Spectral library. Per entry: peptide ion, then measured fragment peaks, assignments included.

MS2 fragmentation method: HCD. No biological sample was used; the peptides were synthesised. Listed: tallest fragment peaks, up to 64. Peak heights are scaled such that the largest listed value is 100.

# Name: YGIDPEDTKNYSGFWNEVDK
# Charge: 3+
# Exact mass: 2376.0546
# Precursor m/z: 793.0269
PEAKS
120.08 ... 4% imm F
129.10 ... 5% y1-H2O
136.08 ... 26% imm Y
147.11 ... 4% y1
147.43 ... 4%
221.09 ... 22% b2
227.10 ... 6% internal PE
229.12 ... 4% internal ID
243.12 ... 7%
249.16 ... 5%
277.16 ... 5%
334.18 ... 12% b3
449.20 ... 43% b4
530.73 ... 4%
544.81 ... 4%
552.78 ... 6%
604.29 ... 5% y5
625.80 ... 12%
634.79 ... 5%
643.63 ... 9%
646.78 ... 4%
648.65 ... 7%
649.29 ... 4%
680.36 ... 79%
703.03 ... 27%
757.07 ... 5%
760.38 ... 5%
764.91 ... 5%
765.34 ... 18%
769.39 ... 5%
772.41 ... 4%
774.05 ... 10%
774.39 ... 25%
778.37 ... 5%
784.40 ... 5%
786.72 ... 6%
787.06 ... 9%
787.36 ... 12% p-NH3^3
788.03 ... 12%
790.39 ... 9%
851.89 ... 6% y14^2
853.39 ... 5%
892.38 ... 5%
916.91 ... 5%
937.44 ... 4% y7
956.43 ... 5% y16-NH3^2
964.94 ... 100% y16^2
972.47 ... 7%
983.43 ... 5%
994.46 ... 13% y8
1013.94 ... 6% y17-NH3^2
1022.45 ... 46% y17^2
1023.99 ... 6%
1028.01 ... 5%
1040.47 ... 5%
1067.47 ... 7%
1078.99 ... 8% y18^2
1079.49 ... 12% y18^2 13C
1081.50 ... 10% y9
1082.49 ... 7%
1088.61 ... 8%
1105.56 ... 5%
1107.50 ... 19% y19^2
1127.58 ... 4%
Confidence in the match: 99%

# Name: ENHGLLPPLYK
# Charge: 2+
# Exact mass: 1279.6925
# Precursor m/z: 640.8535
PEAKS
110.07 ... 2% imm H
129.10 ... 3% y1-H2O
130.09 ... 1% y1-NH3
136.08 ... 4% imm Y
147.11 ... 6% y1
244.09 ... 1% b2
292.17 ... 1% y2-H2O
310.18 ... 10% y2
335.15 ... 1%
363.14 ... 5% b3-H2O
364.12 ... 1% b3-NH3
381.15 ... 11% b3
381.20 ... 1% b7^2
420.16 ... 2% b4-H2O
423.26 ... 1% y3
429.73 ... 2% b8^2
438.17 ... 4% b4
486.27 ... 1% b9^2
489.27 ... 1%
519.31 ... 36% y9^2
523.26 ... 1% a5
533.25 ... 4% b5-H2O
551.26 ... 8% b5
559.31 ... 2%
567.81 ... 1%
576.33 ... 5% y10^2
599.36 ... 1%
614.33 ... 1%
617.37 ... 34% y5
622.84 ... 2%
623.34 ... 18%
629.31 ... 1%
631.85 ... 100% p-H2O^2
636.35 ... 2% a6
646.33 ... 10% b6-H2O
647.32 ... 3%
664.34 ... 20% b6
730.45 ... 9% y6
843.53 ... 4% y7
900.56 ... 15% y8
953.52 ... 2% b9-H2O
971.53 ... 3% b9
1037.61 ... 2% y9
1134.60 ... 2% b10
Confidence in the match: 99%

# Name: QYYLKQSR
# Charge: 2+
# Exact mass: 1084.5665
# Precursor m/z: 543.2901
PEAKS
101.07 ... 9% a1
102.05 ... 4%
110.07 ... 4%
112.07 ... 3%
112.09 ... 7% imm R-NH3
120.08 ... 4%
128.07 ... 4%
129.07 ... 4%
129.10 ... 100%
129.11 ... 4% imm R
130.09 ... 19%
136.08 ... 44% imm Y
139.09 ... 3%
147.11 ... 23%
158.09 ... 6% y1-NH3
173.13 ... 4%
175.12 ... 25% y1
199.11 ... 3%
216.13 ... 4%
222.12 ... 7%
226.15 ... 6%
240.13 ... 17%
246.12 ... 21%
247.11 ... 16%
249.16 ... 5%
258.14 ... 5%
260.20 ... 8%
262.12 ... 4%
262.15 ... 7% y2
264.14 ... 11% a2
265.13 ... 3%
274.12 ... 11% b2-H2O
292.13 ... 5% b2
304.16 ... 3%
329.15 ... 4%
340.16 ... 4%
368.19 ... 4%
371.23 ... 4%
390.21 ... 17% y3
397.73 ... 6% y6^2
437.18 ... 6% b3-H2O
438.17 ... 4% b3-NH3
455.19 ... 3% b3
459.29 ... 7%
475.76 ... 3%
484.26 ... 3%
502.26 ... 3%
511.77 ... 4%
512.73 ... 3%
518.21 ... 4%
518.30 ... 34% y4
519.30 ... 7%
525.77 ... 3%
534.29 ... 31% p-H2O^2
534.78 ... 24% p-NH3^2
588.34 ... 4%
631.39 ... 31% y5
697.32 ... 3%
717.37 ... 8%
746.39 ... 3%
777.42 ... 6% y6-NH3
794.45 ... 45% y6
828.41 ... 5%
957.52 ... 6% y7
Confidence in the match: 99%

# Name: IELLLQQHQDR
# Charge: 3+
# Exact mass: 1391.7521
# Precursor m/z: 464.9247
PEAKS
120.08 ... 2%
143.12 ... 1%
175.12 ... 3% y1
189.12 ... 2%
197.13 ... 1%
199.18 ... 6% internal LL-CO
215.14 ... 34% a2
227.18 ... 8% internal LL
242.15 ... 2% internal LQ
243.13 ... 37% b2
290.15 ... 2% y2
295.13 ... 3%
300.16 ... 1%
318.18 ... 1%
338.21 ... 1% b3-H2O
340.26 ... 1% internal LLL
352.15 ... 1%
356.22 ... 8% b3
397.19 ... 3% y6-H2O^2
397.68 ... 4% y6-NH3^2
406.19 ... 4% y6^2
418.20 ... 4% y3
445.22 ... 1%
454.22 ... 1% y7-NH3^2
462.74 ... 29% y7^2
469.30 ... 1% b4
510.77 ... 2% y8-NH3^2
519.28 ... 31% y8^2
555.26 ... 8% y4
566.82 ... 1% y9-H2O^2
567.31 ... 5% y9-NH3^2
575.82 ... 100% y9^2
622.82 ... 1%
631.34 ... 14% y10-H2O^2
640.34 ... 43% y10^2
642.32 ... 2%
653.84 ... 1%
683.32 ... 8% y5
741.39 ... 2%
794.36 ... 1% y6-NH3
798.41 ... 1%
811.38 ... 8% y6
924.47 ... 6% y7
1037.55 ... 1% y8
Confidence in the match: 99%

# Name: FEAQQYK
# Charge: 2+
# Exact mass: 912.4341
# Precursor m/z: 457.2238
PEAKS
112.09 ... 5%
115.09 ... 3%
116.07 ... 2%
120.08 ... 100% imm F
129.10 ... 19% y1-H2O
130.09 ... 7% y1-NH3
136.08 ... 6% imm Y
147.11 ... 10% y1
155.08 ... 2%
158.09 ... 3%
175.12 ... 17%
183.08 ... 4%
183.11 ... 2%
186.09 ... 7%
200.10 ... 10% internal AQ
204.10 ... 2%
226.12 ... 2%
239.11 ... 2%
240.10 ... 4%
249.12 ... 29% a2
257.12 ... 4% internal QQ
264.13 ... 3% internal QY-CO
271.15 ... 4%
274.12 ... 2%
277.12 ... 8% b2
292.13 ... 3% internal QY
310.18 ... 11% y2
311.14 ... 10% internal EAQ-H2O
321.70 ... 2%
328.16 ... 11% internal AQQ
329.14 ... 3% internal EAQ
346.17 ... 2%
352.19 ... 2%
360.22 ... 2%
400.23 ... 4%
408.75 ... 7%
420.23 ... 7% y3-H2O
421.21 ... 12% y3-NH3
438.23 ... 5% y3
439.25 ... 2%
448.27 ... 2%
448.76 ... 6%
474.31 ... 2%
491.22 ... 2% internal AQQY
545.34 ... 2%
548.28 ... 3% y4-H2O
549.27 ... 6% y4-NH3
563.33 ... 4%
566.29 ... 2%
606.32 ... 2%
620.30 ... 2% y5-NH3
625.35 ... 4%
637.33 ... 16% y5
642.39 ... 9%
657.37 ... 2%
660.38 ... 2%
710.43 ... 2%
739.43 ... 3%
748.36 ... 2% y6-H2O
749.35 ... 2% y6-NH3
756.45 ... 3%
757.44 ... 3%
766.37 ... 6% y6
799.46 ... 8%
Confidence in the match: 99%